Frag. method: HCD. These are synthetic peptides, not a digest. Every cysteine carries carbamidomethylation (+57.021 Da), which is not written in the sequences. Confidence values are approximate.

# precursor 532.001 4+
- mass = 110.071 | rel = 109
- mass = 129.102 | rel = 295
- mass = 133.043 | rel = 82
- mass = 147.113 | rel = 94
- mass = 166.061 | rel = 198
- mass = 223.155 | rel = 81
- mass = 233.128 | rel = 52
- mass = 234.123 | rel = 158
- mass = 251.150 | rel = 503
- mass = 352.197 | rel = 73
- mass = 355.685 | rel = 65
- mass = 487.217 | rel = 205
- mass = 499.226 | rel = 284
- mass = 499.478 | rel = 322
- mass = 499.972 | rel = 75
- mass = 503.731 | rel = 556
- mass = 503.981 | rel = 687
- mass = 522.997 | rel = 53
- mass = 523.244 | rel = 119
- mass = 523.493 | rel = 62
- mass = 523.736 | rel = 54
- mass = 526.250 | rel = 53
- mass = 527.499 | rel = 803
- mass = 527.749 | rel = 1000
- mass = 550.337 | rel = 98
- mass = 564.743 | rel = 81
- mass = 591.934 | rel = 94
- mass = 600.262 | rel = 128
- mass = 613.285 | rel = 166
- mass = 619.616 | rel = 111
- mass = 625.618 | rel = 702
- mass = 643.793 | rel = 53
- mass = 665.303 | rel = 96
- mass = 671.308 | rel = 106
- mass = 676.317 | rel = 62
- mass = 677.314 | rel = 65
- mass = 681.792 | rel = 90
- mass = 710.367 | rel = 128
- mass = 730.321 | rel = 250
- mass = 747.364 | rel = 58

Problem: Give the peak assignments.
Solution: 110.071 [imm. H], 129.102 [y1-H2O], 133.043 [imm. C(cam)], 147.113 [y1], 223.155 [a2], 251.150 [b2], 352.197 [b3], 355.685 [y6²⁺], 487.217 [y12³⁺], 503.731 [y17⁴⁺], 503.981 [y17⁴⁺ M+1], 527.499 [prec-H2O⁴⁺], 527.749 [prec-NH3⁴⁺], 550.337 [y5], 564.743 [y9²⁺], 591.934 [y15³⁺], 600.262 [y10²⁺], 625.618 [y16³⁺], 643.793 [b11²⁺], 671.308 [y17³⁺], 681.792 [y11²⁺], 710.367 [y6], 730.321 [y12²⁺]

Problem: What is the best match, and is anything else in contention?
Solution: IHTGEKPYACEECGKAFK - very strong, 99%